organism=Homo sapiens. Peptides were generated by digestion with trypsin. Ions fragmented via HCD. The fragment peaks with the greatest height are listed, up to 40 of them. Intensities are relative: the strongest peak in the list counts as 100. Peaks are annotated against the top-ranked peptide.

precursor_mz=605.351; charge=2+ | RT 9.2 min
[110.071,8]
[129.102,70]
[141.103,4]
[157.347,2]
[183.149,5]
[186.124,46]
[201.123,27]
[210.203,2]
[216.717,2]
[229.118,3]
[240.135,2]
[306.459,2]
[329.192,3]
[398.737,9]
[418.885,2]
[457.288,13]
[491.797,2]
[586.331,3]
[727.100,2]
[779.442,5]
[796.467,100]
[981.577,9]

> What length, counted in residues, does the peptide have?
Its length is 11 residues.

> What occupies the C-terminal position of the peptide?
Residue: arginine (R).

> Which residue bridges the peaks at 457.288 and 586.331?
Observed 129.043, residue mass 129.043, matched to glutamate (E).

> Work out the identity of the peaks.
y3 (329.192), y4 (457.288), y5 (586.331), y7 (796.467), y7++ (398.737), y9 (981.577), b2 (229.118), y7-NH3 (779.442), a2 (201.123), int(GK) (186.124)

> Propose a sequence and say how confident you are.
DIGKPIEKGPR (0.99)

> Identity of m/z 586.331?
The ion at m/z 586.331 is y5, corresponding to the last 5 residues (EKGPR), charge 1+.

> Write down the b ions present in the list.
b2.

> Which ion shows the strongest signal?
The identity of the m/z 796.467 peak is y7: the last 7 residues (PIEKGPR), charge 1+.